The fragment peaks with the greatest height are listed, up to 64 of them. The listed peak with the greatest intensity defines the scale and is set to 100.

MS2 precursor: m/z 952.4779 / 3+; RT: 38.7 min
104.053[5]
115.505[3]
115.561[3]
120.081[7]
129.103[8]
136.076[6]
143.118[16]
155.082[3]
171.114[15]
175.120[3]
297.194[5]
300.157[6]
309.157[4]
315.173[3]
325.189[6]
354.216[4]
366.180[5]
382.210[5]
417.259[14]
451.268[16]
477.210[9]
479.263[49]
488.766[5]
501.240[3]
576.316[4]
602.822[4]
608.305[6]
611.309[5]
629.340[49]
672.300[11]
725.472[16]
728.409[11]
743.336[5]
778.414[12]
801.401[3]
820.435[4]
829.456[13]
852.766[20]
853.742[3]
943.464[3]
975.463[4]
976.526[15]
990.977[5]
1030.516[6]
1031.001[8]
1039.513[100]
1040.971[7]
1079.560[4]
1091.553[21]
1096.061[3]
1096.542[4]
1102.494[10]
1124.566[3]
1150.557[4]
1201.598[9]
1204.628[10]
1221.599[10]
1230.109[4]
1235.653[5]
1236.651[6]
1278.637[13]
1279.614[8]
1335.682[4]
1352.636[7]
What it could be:
  AVEPGPGGLPPFTNDAMIDFTVPDNRK: 99%
Modifications: none
Elemental formula: C127H195N33O40S
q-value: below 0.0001
Organism: Nitratidesulfovibrio vulgaris
What each peak is: 104.053 imm(M), 120.081 imm(F), 129.103 y1-H2O, 143.118 a2, 155.082 int. PG, 171.114 b2, 300.157 b3, 309.157 int. PGPG, 315.173 y5²⁺, 325.189 int. PGGL, 366.180 int. PGPGG, 417.259 y3, 479.263 int. PGPGGL, 488.766 y8²⁺, 602.822 y10²⁺, 608.305 b7, 629.340 y5, 672.300 int. PPFTND, 728.409 y6, 778.414 b9, 829.456 y7, 852.766 y24³⁺, 976.526 y8, 990.977 y17²⁺, 1031.001 y18-NH3²⁺, 1039.513 y18²⁺, 1091.553 y9, 1096.061 y19²⁺, 1124.566 y20²⁺, 1201.598 y22²⁺, 1204.628 y10, 1221.599 y23-NH3²⁺, 1230.109 y23²⁺, 1278.637 y24²⁺, 1335.682 y11

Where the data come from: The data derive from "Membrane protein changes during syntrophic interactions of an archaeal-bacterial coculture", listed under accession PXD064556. Species listed for the study: Nitratidesulfovibrio vulgaris str. Hildenborough and Methanococcus maripaludis S2. Conditions of this sample: material: whole cells; medium: CCMA medium, anaerobic, 37 °C; time: stationary phase. Protein digestion was performed with trypsin. MS/MS on Orbitrap Exploris 480, fragmentation by HCD.